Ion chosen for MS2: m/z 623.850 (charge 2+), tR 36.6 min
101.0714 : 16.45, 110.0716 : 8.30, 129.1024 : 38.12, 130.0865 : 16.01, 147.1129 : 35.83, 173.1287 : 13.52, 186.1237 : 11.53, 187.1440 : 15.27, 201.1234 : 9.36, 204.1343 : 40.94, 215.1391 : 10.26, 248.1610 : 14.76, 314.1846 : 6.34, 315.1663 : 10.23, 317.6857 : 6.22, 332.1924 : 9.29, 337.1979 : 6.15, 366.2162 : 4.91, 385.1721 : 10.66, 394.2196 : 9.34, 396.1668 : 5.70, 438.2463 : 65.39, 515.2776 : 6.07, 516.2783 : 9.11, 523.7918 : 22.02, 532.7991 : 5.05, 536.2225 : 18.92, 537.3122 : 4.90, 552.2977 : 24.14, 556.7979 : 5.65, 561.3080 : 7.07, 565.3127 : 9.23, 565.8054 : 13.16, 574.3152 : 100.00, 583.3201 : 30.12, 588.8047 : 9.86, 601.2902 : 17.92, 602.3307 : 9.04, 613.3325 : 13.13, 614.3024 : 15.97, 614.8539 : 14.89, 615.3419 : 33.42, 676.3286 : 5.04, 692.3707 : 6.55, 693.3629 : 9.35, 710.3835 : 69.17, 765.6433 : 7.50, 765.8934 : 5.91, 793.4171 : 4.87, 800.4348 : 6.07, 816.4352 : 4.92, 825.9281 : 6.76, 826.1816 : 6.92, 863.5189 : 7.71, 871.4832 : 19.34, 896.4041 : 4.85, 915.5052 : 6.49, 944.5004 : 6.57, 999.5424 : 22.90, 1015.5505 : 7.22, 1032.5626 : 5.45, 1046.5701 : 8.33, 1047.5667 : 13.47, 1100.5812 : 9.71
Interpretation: TLLARACAAQTK 0.90
Modifications: none
Elemental formula: C52H95N17O16S
Share of listed intensity explained: 24%
Bonds covered: 4 of 11
Observed mass: 1245.685 Da
Fragment ions: 129.1024 y1-H2O; 147.1129 y1; 615.3419 precursor-NH3^2; 999.5424 b10; 871.4832 b9; 101.0714 immonium Q; 130.0865 y1-NH3; 187.1440 a2; 248.1610 y2; 215.1391 b2; 1100.5812 b11; 1032.5626 y10

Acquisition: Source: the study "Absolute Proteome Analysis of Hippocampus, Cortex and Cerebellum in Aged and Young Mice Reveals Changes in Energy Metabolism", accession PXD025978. The sample was obtained from Mus musculus. Recorded for this sample: strain: C57BL/10J; extract: SDS lysate, MED FASP LysC and trypsin digest. Protein cleavage by trypsin. Run on Q Exactive HF, fragmented with HCD.